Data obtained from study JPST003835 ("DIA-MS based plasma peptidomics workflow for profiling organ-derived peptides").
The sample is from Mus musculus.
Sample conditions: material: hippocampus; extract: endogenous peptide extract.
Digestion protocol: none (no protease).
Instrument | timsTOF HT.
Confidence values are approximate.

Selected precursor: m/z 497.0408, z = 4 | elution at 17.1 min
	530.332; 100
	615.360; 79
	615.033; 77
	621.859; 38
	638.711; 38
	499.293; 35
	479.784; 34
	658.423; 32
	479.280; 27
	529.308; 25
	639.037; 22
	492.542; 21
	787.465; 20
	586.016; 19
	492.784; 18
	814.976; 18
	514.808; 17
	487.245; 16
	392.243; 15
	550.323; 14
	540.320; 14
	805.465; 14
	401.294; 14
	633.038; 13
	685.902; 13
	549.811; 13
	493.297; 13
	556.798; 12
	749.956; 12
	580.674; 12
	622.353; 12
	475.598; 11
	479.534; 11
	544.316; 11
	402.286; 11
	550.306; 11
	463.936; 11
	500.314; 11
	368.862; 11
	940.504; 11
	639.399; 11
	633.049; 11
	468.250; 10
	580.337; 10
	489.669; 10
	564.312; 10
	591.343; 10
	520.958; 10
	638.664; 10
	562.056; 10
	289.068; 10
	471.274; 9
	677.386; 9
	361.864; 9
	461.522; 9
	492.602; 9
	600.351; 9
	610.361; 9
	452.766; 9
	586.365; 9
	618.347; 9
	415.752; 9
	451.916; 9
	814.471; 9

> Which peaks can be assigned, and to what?
401.294 [y3]; 461.522 [y15 4+]; 479.280 [y16 4+]; 479.534 [y16 4+ M+1]; 487.245 [b5]; 492.542 [precursor-H2O 4+]; 492.784 [precursor-NH3 4+]; 499.293 [y8-NH3 2+]; 530.332 [y4]; 550.306 [b10 2+]; 556.798 [y9-NH3 2+]; 586.016 [y14 3+]; 615.033 [y15 3+]; 621.859 [y10 2+]; 638.711 [y16 3+]; 658.423 [y5]; 677.386 [y11-NH3 2+]; 685.902 [y11 2+]; 749.956 [y12 2+]; 787.465 [y6]; 805.465 [y13-H2O 2+]; 814.471 [y13 2+]

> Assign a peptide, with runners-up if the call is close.
AASKEKKLDQVEKELLR
Confidence: secure
Not ruled out: -